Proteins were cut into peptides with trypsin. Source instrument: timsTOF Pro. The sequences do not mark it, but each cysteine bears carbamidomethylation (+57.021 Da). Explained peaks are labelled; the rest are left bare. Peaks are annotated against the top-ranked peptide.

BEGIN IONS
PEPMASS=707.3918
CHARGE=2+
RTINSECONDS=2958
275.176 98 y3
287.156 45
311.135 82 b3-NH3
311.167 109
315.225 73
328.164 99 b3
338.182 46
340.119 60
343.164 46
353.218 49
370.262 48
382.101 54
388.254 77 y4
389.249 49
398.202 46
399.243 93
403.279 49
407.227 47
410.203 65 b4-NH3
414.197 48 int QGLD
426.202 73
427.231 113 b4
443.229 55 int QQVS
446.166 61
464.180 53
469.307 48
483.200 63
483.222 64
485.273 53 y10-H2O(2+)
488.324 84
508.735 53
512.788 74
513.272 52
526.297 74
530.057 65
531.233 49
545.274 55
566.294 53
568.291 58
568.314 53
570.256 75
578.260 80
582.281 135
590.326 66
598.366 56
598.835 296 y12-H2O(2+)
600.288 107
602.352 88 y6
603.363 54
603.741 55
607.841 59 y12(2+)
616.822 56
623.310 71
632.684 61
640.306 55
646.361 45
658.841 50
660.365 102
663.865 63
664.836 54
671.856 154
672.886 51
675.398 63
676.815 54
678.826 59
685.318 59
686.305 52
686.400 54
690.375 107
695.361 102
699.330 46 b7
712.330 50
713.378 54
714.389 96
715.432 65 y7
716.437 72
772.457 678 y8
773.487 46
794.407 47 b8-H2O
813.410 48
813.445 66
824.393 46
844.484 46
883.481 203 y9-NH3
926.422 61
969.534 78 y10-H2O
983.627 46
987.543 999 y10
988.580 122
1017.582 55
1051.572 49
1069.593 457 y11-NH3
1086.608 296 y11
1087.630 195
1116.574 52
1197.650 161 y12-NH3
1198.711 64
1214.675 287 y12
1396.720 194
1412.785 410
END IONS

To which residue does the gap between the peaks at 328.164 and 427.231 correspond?
The observed gap, 99.067, agrees with the residue mass of valine (V), 99.068.

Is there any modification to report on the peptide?
Negative.

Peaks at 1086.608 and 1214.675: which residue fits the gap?
The spacing comes out at 128.067. That corresponds to glutamine (Q), residue mass 128.059.

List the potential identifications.
AQQVSQGLDVLAGK
Confidence: 99%

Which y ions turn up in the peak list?
y3, y4, y6, y7, y8, y10, y11 and y12.

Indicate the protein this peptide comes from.
Vinculin (A0A8C7UVC0, Oncorhynchus mykiss), residues 353 to 366 (shared; other genes: 7).

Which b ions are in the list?
b3, b4 and b7.